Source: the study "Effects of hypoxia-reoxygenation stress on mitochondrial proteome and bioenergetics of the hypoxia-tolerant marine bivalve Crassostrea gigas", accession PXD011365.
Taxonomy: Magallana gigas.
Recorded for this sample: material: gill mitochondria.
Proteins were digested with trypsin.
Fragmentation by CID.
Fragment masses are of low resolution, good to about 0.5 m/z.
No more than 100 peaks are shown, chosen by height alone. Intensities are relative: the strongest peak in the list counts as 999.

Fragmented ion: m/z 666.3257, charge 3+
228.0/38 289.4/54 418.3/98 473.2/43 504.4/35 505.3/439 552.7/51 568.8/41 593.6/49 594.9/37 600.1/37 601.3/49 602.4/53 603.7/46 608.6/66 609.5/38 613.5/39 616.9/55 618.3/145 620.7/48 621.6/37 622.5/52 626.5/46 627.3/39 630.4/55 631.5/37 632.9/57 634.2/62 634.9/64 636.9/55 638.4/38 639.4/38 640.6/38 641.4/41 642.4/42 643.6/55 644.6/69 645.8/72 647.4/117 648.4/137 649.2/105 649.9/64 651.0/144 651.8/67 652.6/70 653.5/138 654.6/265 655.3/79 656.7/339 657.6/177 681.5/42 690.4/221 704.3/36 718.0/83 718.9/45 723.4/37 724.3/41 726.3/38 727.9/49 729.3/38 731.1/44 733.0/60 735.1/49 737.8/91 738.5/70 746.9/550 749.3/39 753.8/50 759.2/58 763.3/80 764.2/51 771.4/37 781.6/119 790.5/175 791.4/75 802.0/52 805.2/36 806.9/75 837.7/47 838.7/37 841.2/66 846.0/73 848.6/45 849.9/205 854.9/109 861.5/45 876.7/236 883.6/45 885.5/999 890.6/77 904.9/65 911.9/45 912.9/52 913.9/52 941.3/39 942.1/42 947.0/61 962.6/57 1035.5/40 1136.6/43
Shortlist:
1. NLADEIHELTDQLSEGGR [99%]
Mods: none
Calculated monoisotopic mass: 1995.9498 Da
Explained intensity: 47%
Bonds covered: 9 of 17
Measured neutral mass: 1995.955 Da
Residues whose order the peaks leave open: N1-L2, D4-I6, H7-L9, D11-Q12, G16-R18
Marked peaks:
885.5	y16++
746.9	b13++
505.3	y5
656.7	b6
876.7	y16-H2O++
690.4	b12++
849.9	y15++
657.6	b6 M+1
790.5	b14++
618.3	y6
781.6	b14-H2O++
854.9	b15++
418.3	y4
737.8	b13-H2O++
962.6	y9
289.4	y3
861.5	y8
1136.6	b10
1035.5	b9